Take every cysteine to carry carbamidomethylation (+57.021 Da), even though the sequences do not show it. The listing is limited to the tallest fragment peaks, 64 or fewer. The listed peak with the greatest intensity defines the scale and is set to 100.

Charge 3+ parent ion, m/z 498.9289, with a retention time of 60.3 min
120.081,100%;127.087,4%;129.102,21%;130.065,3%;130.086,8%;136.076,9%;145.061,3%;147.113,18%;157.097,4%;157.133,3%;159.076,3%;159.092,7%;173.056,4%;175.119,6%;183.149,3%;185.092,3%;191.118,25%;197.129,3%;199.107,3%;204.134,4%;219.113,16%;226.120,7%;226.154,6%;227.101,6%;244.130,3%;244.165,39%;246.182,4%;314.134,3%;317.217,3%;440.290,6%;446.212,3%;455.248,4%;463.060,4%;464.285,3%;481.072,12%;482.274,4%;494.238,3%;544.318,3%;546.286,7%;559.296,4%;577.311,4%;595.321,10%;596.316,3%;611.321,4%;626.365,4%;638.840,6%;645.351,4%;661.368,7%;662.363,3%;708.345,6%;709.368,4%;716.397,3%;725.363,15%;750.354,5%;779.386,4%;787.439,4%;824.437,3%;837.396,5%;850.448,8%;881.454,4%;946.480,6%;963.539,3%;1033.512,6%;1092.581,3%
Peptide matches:
* [Delta:H(2)C(2)]-AHGATIMAAVGDAVGK - tentative
Neutral mass: 1493.765 Da
Fragment assignments:
  129.102 y1-H2O+
  130.086 y1-NH3+
  147.113 y1+
  204.134 y2+
  446.212 b5-H2O+
  546.286 y6+
  559.296 b6-H2O+
  577.311 b6+
  645.351 y7+
  708.345 b7+
  716.397 y8+
  779.386 b8+
  787.439 y9+

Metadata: Organism: Dicentrarchus labrax. The peptides come from proteins digested with trypsin. Spectra from Orbitrap Exploris 480.